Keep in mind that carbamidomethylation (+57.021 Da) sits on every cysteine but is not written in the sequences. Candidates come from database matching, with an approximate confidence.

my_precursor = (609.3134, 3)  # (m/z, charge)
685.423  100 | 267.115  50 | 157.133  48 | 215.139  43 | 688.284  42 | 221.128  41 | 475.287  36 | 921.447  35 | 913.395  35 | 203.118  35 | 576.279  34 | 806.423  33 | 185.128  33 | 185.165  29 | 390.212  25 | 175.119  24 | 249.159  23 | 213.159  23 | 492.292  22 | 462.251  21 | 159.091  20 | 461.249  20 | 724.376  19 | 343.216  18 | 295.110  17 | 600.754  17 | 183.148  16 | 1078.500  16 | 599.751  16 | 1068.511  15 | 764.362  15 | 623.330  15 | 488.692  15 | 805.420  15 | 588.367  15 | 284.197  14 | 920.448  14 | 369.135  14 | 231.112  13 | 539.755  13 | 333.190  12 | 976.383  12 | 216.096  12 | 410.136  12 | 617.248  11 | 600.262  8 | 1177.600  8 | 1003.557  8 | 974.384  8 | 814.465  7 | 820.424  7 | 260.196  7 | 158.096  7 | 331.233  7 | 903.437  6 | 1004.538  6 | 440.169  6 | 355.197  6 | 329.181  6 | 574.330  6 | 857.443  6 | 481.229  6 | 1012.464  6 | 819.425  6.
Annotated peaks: 260.20 y(2) +LK | 331.23 y(3) +A | 475.29 y(5) +GS | 588.37 y(6) +L | 685.42 y(7) +P | 343.22 y(7)^2+ | 814.47 y(8) +E | 617.25 b(5) | 688.28 b(6) +A | 913.40 b(9) +PGA | 1012.46 b(10) +V | 231.11 b(2)-H2O | 221.13 a(2) | 216.10 GSA internal | 329.18 LGSA internal | 355.20 PLGS internal | 369.14 CAH internal | 440.17 CAHA internal
Call: TFCAHAPGAVEPLGSALK (high)
Chemical formula: C81H128N22O24S
Calculated monoisotopic mass: 1824.9193 Da
Precursor mass error: -0.5 ppm
Explained intensity: 31%
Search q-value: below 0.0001
From protein: NADH-quinone oxidoreductase subunit F (nuoF, Q9I0J7)
Neutral mass: 1824.918 Da
Likely also present: M(+15.99)FDGSSIAGWK (2+), giving 295.11 b(2) | 333.19 y(2) | 390.21 y(3) | 410.14 b(3) | 461.25 y(4) | 574.33 y(5) | 805.42 y(8) | 920.45 y(9)

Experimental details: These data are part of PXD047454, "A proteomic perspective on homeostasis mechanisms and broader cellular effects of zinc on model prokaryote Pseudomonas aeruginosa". The sample was taken from Pseudomonas aeruginosa PAO1. The sample: material: cells; medium: M9 minimal medium; time: 16 h (mid-log phase). Protease: trypsin. The mass spectrometer was Q Exactive.